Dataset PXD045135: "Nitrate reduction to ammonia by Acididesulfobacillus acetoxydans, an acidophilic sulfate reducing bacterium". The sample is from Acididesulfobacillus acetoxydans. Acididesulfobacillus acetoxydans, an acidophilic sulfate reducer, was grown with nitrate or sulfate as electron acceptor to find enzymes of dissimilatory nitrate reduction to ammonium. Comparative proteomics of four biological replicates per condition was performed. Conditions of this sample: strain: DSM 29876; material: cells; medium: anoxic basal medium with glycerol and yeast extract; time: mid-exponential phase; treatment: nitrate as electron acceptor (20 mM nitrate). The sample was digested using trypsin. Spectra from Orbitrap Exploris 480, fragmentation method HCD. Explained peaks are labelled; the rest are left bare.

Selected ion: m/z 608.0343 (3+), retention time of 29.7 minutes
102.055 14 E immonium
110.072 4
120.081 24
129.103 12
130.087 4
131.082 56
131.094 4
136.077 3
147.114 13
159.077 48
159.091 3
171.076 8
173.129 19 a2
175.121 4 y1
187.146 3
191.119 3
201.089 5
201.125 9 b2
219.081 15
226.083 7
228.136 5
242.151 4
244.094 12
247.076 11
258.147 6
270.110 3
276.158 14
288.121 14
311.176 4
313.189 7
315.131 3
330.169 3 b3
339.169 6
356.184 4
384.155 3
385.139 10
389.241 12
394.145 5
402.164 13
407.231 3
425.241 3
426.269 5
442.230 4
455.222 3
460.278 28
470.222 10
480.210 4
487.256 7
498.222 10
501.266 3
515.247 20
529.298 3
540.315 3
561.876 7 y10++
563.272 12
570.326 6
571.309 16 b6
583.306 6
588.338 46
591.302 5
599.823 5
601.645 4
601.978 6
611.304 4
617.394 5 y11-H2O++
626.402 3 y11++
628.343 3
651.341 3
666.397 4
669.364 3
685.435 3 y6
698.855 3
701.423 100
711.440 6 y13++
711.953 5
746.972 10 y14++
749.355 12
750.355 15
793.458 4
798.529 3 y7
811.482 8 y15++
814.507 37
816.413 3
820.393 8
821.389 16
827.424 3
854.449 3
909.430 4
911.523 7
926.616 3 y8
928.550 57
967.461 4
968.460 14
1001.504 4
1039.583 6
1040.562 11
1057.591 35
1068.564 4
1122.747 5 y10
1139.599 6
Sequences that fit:
#1 SLEAGLEPVKLNVVVVR [90%]
Formula: C82H144N22O24; Theoretical neutral mass: 1821.0724 Da; Share of listed intensity explained: 11%; Bonds covered: 9 of 16; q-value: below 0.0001; Protein: GTP 3',8-cyclase (moaA, A0A8S0X4F2); Protein positions: 146-162; Protein's organism: Acididesulfobacillus acetoxydans; Precursor neutral mass: 1821.081 Da
Probably co-isolated: SAENLLQAIEK (2+), giving 147.114 -> y1; 159.077 -> b2; 276.158 -> y2; 288.121 -> b3; 389.241 -> y3; 402.164 -> b4; 460.278 -> y4; 515.247 -> b5; 588.338 -> y5; 701.423 -> y6; 814.507 -> y7; 928.550 -> y8; 1057.591 -> y9